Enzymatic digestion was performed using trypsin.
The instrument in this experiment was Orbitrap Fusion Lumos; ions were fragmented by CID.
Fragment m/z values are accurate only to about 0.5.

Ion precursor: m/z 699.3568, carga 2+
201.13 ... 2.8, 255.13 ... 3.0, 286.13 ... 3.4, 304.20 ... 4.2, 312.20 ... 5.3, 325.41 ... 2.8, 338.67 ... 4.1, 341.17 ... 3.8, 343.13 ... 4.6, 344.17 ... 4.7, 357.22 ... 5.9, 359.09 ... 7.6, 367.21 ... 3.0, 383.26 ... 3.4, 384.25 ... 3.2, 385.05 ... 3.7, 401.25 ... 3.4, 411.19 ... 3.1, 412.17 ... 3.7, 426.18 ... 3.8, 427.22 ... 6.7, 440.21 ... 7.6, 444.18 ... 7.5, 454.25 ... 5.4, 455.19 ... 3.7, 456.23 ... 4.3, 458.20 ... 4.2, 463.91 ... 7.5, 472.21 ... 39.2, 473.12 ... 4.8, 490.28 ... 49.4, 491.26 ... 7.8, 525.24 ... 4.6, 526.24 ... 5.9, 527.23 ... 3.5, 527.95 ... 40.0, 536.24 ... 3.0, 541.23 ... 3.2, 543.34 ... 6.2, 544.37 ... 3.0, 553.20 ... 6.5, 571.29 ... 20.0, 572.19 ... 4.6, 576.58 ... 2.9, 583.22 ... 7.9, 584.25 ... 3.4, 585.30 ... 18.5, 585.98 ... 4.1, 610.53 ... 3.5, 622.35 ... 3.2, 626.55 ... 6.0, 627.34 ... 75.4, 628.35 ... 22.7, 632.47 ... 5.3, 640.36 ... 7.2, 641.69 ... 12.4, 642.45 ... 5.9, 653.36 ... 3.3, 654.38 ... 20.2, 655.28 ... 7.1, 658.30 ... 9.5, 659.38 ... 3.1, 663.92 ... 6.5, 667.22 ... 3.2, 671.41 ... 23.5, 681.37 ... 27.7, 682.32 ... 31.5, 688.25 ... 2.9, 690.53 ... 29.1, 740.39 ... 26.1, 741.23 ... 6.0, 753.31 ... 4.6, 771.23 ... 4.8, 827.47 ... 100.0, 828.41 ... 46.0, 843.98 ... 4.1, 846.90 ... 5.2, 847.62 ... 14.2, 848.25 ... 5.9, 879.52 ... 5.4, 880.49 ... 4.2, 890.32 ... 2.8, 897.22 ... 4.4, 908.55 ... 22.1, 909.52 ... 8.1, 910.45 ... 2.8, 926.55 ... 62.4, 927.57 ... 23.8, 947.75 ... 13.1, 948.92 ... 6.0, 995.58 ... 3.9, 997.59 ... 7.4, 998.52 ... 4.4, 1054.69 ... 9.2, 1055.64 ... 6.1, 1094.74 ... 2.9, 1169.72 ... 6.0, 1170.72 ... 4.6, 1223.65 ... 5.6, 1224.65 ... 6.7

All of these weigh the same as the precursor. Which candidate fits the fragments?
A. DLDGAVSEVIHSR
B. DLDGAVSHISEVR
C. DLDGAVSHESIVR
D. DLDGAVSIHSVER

Best fit: D

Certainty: 0.99
Ion assignments: 201.13 a2, 286.13 y2-18, 304.20 y2, 344.17 b3, 383.26 b4-18, 401.25 b4, 444.18 a5, 454.25 b5-18, 472.21 b5, 473.12 b5 M+1, 490.28 y4, 491.26 y4 M+1, 527.95 y10(2+), 543.34 a6, 553.20 b6-18, 571.29 b6, 572.19 b6 M+1, 585.30 y11(2+), 627.34 y5, 628.35 y5 M+1, 640.36 b7-18, 641.69 y12(2+), 658.30 b7, 659.38 b7 M+1, 690.53 prec-18(2+), 740.39 y6, 741.23 y6 M+1, 753.31 b8-18, 827.47 y7, 828.41 y7 M+1, 908.55 b9 or y8-18, 926.55 y8, 927.57 y8 M+1, 995.58 b10, 997.59 y9, 998.52 y9 M+1, 1054.69 y10, 1055.64 y10 M+1, 1223.65 b12